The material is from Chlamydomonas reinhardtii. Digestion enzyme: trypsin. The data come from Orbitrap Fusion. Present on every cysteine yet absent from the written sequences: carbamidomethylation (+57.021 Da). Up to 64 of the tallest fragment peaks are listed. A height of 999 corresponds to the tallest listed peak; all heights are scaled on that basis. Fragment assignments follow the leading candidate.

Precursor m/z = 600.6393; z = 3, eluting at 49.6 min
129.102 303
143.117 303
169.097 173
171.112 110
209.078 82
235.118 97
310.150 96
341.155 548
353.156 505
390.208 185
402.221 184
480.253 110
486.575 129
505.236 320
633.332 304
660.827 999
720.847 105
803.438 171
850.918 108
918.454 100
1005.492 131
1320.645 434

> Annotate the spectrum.
a2 at 143.117; int(PA) at 169.097; b2 at 171.112; int(HP) at 235.118; int(TAH) at 310.150; y3 at 390.208; y7^2 at 402.221; b5 at 480.253; y4 at 505.236; y5 at 633.332; y12^2 at 660.827; y13-17^2 at 720.847; y7 at 803.438; y16^2 at 850.918; y8 at 918.454; y9 at 1005.492; y12 at 1320.645

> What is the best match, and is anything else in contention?
1. VATAHPAFSDGLKDQSR 99%

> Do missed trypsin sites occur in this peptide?
Cleavage was missed after K13, for a total of 1.

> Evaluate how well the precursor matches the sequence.
The deviation from the calculated m/z of 600.6393 is -0.1 ppm.